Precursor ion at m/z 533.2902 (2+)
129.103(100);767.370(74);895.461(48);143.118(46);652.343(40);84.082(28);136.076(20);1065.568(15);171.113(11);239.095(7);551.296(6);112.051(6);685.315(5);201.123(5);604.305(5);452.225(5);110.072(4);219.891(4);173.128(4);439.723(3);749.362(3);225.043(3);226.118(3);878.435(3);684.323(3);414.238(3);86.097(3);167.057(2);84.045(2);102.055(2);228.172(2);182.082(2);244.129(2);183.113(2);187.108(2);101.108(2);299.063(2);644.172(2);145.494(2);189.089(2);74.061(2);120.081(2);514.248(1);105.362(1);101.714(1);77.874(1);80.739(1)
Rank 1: AVKDTVNRY (0.99)
Calculated monoisotopic mass: 1064.5615 Da; Explained intensity: 66%; Observed mass: 1064.566 Da; Residues whose order the peaks leave open: A1-V2, N7-R8
What each peak is:
- y1, 182.082
- y3, 452.225
- y4, 551.296
- y5, 652.343
- y6, 767.370
- y7, 895.461
- b2, 171.113
- b4, 414.238
- y6-H2O, 749.362
- y7-NH3, 878.435
- y7-NH3++, 439.723
- a2, 143.118
- precursor, 1065.568
- internal TV-CO, 173.128
- internal TV-H2O, 183.113
- internal TV, 201.123
- internal VK, 228.172
- internal KD, 244.129
- imm T, 74.061
- imm K-NH3, 84.082
- imm K, 101.108
- imm Y, 136.076

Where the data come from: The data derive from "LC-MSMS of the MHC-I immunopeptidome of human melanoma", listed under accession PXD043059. The sample was sourced from Homo sapiens. The peptides were analyzed without enzymatic digestion. The measurements were made on orbitrap.